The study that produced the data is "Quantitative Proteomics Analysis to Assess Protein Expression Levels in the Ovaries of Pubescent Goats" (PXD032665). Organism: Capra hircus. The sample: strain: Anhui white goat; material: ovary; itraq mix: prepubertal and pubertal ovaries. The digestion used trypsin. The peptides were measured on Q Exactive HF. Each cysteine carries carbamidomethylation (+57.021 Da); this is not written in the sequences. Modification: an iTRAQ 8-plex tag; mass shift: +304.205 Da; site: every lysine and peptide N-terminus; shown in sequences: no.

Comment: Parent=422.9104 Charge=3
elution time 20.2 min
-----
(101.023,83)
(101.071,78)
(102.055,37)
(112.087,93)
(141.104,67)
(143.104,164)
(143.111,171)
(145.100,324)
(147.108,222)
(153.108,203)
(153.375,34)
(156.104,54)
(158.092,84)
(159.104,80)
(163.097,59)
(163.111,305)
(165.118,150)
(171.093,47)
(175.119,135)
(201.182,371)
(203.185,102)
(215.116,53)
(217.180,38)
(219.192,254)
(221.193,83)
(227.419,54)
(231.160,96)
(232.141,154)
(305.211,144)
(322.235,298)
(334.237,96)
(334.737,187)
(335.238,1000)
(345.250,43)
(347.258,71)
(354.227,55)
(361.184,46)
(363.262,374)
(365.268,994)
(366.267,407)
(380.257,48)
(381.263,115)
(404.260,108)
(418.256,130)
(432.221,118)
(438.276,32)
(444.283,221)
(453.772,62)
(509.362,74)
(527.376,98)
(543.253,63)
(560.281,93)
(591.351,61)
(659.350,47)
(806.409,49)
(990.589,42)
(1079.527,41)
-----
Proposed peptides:
* RFVQAEGR: very likely, 90%
PTMs: only the fixed ones
Formula: C48[13C]7H91N18[15N]O15
Share of listed intensity explained: 18%
Bond coverage: 7 of 7
Observed mass: 1265.709 Da
Order not shown by the fragments: none
Fragment matches:
-----
(101.023,83) none
(101.071,78) Imm-Q
(102.055,37) Imm-E
(112.087,93) Imm-R-NH3
(141.104,67) none
(143.104,164) none
(143.111,171) none
(145.100,324) none
(147.108,222) none
(153.108,203) none
(153.375,34) none
(156.104,54) none
(158.092,84) y1-NH3
(159.104,80) none
(163.097,59) none
(163.111,305) none
(165.118,150) none
(171.093,47) none
(175.119,135) y1
(201.182,371) none
(203.185,102) none
(215.116,53) y2-NH3
(217.180,38) none
(219.192,254) none
(221.193,83) none
(227.419,54) none
(231.160,96) b1++
(232.141,154) y2
(305.211,144) whole tag
(322.235,298) none
(334.237,96) none
(334.737,187) none
(335.238,1000) none
(345.250,43) none
(347.258,71) none
(354.227,55) b3++
(361.184,46) y3
(363.262,374) none
(365.268,994) none
(366.267,407) none
(380.257,48) none
(381.263,115) none
(404.260,108) none
(418.256,130) b4++
(432.221,118) y4
(438.276,32) none
(444.283,221) none
(453.772,62) b5++
(509.362,74) none
(527.376,98) none
(543.253,63) y5-NH3
(560.281,93) y5
(591.351,61) b2-NH3
(659.350,47) y6
(806.409,49) y7
(990.589,42) none
(1079.527,41) none
-----